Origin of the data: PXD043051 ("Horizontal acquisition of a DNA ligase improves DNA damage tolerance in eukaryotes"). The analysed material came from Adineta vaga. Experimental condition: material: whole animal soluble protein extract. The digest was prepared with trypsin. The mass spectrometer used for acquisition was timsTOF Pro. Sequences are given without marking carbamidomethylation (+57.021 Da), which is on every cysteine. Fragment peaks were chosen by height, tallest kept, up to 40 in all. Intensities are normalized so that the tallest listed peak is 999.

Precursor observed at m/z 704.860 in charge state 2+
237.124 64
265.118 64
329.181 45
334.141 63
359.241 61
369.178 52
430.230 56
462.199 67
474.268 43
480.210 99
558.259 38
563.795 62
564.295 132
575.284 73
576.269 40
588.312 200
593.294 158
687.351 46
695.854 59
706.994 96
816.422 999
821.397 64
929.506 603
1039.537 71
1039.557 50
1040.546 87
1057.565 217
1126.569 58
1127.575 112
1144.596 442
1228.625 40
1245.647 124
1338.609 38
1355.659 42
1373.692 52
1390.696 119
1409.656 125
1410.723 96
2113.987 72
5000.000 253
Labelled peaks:
359.241	y3 +IAR
474.268	y4 +D
588.312	y5 +N
816.422	y7 +LD
929.506	y8 +L
1057.565	y9 +Q
1144.596	y10 +S
1245.647	y11 +T
265.118	b2 +YT
480.210	b4 +SQ
593.294	b5 +L
1039.557	y9-H2O
1040.546	y9-NH3
1127.575	y10-NH3
563.795	y10-H2O++
1228.625	y11-NH3
334.141	b3-H2O
462.199	b4-H2O
575.284	b5-H2O
576.269	b5-NH3
237.124	a2
695.854	precursor-H2O++
329.181	int SQL
430.230	int TSQL
Candidate peptides:
1. YTSQLLDNDIAR	0.99
Modifications: none
Formula: C60H97N17O22
Bond coverage: 8 of 11
Stretches of unproven order: L6-D7, I10-R12